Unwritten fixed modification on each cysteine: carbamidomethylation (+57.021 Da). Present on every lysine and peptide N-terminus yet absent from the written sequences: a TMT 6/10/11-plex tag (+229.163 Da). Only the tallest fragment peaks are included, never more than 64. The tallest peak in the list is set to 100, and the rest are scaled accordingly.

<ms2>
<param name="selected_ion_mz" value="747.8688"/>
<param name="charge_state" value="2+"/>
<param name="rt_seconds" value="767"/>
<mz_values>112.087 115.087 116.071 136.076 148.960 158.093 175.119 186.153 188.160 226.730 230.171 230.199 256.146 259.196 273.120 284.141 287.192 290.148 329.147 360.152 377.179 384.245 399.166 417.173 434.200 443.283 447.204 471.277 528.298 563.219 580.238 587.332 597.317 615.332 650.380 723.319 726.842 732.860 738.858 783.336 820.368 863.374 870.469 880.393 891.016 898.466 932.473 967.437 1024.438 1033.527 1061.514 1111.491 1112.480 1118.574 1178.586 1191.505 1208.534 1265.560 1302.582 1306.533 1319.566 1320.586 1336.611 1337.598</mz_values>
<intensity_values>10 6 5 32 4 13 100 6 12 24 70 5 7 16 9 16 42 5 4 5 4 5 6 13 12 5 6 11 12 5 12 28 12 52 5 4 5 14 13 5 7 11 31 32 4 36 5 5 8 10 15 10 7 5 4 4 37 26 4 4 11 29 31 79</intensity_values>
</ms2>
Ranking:
- GPSGSPWYGSDR (confident)
Chemical formula: C63[13C]4H96N17[15N]O21
Calculated mass: 1493.7102 Da
Cleavages seen: 11 of 11
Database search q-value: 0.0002
Measured neutral mass: 1493.723 Da
Marked peaks: 175.119 y1; 230.171 whole tag; 615.332 b5; 287.192 b1; 1208.534 y11; 898.466 b7; 136.076 imm(Y); 880.393 y7; 870.469 a7; 1320.586 b11; 587.332 a5; 284.141 internal PW; 259.196 a1; 1061.514 b8; 738.858 precursor-H2O 2+; 417.173 y4-NH3; 158.093 y1-NH3; 434.200 y4; 597.317 b5-H2O; 528.298 b4; 580.238 y5-NH3; 863.374 y7-NH3; 471.277 b3; 112.087 imm(R-NH3); 1111.491 y10; 1033.527 a8; 273.120 y2-NH3; 1024.438 y9; 1112.480 y10 iso1; 256.146 internal PW-CO; 447.204 internal PWY; 443.283 a3; 290.148 y2; 783.336 y6; 360.152 y3-NH3; 967.437 y8; 384.245 b2; 377.179 y3; 329.147 internal PSGS; 1191.505 y11-NH3; 1302.582 b11-H2O

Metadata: Sampled organism(s): Arabidopsis thaliana. Sample details: material: whole seedlings. The digestion used trypsin. Measured on Q Exactive (HCD).